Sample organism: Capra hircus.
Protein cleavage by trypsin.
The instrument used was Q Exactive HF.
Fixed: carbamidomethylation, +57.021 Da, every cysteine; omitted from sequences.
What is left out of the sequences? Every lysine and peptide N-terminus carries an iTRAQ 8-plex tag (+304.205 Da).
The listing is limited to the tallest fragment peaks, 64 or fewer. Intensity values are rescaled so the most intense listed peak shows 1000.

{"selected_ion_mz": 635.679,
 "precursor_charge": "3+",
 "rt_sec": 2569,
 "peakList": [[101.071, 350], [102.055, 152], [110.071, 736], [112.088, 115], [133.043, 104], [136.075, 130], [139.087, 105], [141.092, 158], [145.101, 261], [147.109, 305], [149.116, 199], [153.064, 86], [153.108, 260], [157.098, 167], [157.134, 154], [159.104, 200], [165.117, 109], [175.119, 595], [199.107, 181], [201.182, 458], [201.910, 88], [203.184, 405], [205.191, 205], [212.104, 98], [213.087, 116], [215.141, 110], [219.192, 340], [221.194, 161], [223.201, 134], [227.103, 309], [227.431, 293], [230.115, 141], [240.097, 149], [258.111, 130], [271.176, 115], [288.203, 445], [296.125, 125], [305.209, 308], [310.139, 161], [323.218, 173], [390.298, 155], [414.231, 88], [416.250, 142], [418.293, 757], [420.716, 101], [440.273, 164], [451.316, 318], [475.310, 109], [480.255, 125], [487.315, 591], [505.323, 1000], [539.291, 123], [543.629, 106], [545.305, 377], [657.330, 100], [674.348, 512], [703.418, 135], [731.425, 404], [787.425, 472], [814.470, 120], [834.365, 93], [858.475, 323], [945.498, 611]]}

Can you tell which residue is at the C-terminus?
Arginine, symbol R.

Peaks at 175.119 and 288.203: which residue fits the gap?
That is a gap of 113.084, so it matches leucine or isoleucine (L/I) (residue mass 113.084).

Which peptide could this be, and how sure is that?
LSPETQSAIEQEIR (0.99)

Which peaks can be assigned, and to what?
y1 +R (175.119) | y2 +I (288.203) | y4 +QE (545.305) | y5 +E (674.348) | y6 +I (787.425) | y7 +A (858.475) | y8 +S (945.498) | b1 +L (418.293) | b2 +S (505.323) | b4 +PE (731.425) | y2-17 (271.176) | b2-18 (487.315) | b5-18 (814.470) | a1 (390.298) | int(PE-28) (199.107) | int(TQ-18) (212.104) | int(PE) (227.103) | int(TQ) (230.115) | int(EQ-18) (240.097) | int(EQ) (258.111) | immonium Q (101.071) | immonium E (102.055) | immonium R-17 (112.088)

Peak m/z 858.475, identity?
The annotation at m/z 858.475 is y7, which stands for the last 7 residues (AIEQEIR), charge 1+.

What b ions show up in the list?
b1, b2 and b4.

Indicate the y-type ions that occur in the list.
y1, y2, y4, y5, y6, y7 and y8.

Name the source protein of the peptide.
ATP-dependent zinc metalloprotease YME1L1 (YME1L1, A0A452G9W9), residues 651 to 664; number of other genes with the same peptide: 1.